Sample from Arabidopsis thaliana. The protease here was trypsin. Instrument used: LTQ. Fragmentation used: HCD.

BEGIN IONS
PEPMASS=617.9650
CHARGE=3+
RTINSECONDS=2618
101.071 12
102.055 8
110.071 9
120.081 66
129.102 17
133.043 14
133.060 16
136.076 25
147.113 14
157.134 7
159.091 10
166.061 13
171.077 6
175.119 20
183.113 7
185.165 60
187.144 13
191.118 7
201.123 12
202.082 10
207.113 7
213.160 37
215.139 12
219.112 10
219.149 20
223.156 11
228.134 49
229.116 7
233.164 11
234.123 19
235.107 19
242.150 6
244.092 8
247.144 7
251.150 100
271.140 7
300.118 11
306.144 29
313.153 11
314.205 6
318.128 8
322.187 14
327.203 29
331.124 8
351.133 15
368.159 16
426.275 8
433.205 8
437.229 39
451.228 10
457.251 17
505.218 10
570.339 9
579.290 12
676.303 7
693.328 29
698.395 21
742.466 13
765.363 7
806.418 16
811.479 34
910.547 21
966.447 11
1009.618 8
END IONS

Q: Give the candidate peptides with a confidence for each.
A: IVTSEIDQC(cam)LNQEFR 90%

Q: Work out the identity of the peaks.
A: 101.07 = imm. Q, 102.06 = imm. E, 120.08 = imm. F, 133.04 = imm. C(cam), 175.12 = y1, 185.17 = a2, 213.16 = b2, 300.12 = int TSE-H2O, 314.21 = b3, 318.13 = int TSE, 322.19 = y2, 451.23 = y3, 579.29 = y4, 676.30 = y5-NH3, 693.33 = y5, 806.42 = y6, 966.45 = y7

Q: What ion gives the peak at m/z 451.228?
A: What appears at m/z 451.228 is y3, namely the last 3 residues (EFR), charge 1+.